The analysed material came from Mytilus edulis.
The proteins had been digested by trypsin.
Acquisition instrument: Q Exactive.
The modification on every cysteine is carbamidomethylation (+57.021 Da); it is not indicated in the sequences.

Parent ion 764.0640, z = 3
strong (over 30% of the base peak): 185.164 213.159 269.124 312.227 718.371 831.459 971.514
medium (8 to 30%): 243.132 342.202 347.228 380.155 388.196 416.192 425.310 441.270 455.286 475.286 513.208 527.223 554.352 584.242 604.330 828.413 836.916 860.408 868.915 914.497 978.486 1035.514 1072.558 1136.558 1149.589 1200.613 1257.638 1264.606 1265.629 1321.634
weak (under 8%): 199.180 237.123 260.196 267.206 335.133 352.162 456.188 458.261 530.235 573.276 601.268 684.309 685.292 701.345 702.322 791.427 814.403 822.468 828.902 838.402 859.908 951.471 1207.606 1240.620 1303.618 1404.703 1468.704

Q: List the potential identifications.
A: VIVIEPGNFGGATGM(ox)LNEQSLK, probability 99%

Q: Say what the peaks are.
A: 213.159 -> b2, 185.164 -> a2, 312.227 -> b3, 718.371 -> y6, 831.459 -> y7, 269.124 -> internal PGN, 971.514 -> y9-CH4SO, 1035.514 -> y9, 1136.558 -> y10, 1257.638 -> y13-CH4SO, 342.202 -> internal VIE, 1321.634 -> y13, 1072.558 -> y10-CH4SO, 347.228 -> y3, 868.915 -> y17^2+, 604.330 -> y5, 475.286 -> y4, 1264.606 -> y12, 836.916 -> y17-CH4SO^2+, 416.192 -> internal PGNF, 243.132 -> internal IE, 455.286 -> internal IVIE, 860.408 -> y17-NH3^2+, 978.486 -> y8, 1200.613 -> y12-CH4SO, 914.497 -> y8-CH4SO, 425.310 -> b4, 554.352 -> b5, 822.468 -> b8, 458.261 -> y4-NH3, 1468.704 -> y14, 260.196 -> y2, 1404.703 -> y14-CH4SO, 1303.618 -> y13-H2O, 859.908 -> y17-H2O^2+, 701.345 -> y6-NH3, 530.235 -> internal PGNFGG

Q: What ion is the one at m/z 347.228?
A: The peak at m/z 347.228 is y3: the last 3 residues (SLK), charge 1+.

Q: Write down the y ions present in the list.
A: y2, y3, y4, y5, y6, y7, y8, y9, y10, y12, y13, y14 and y17.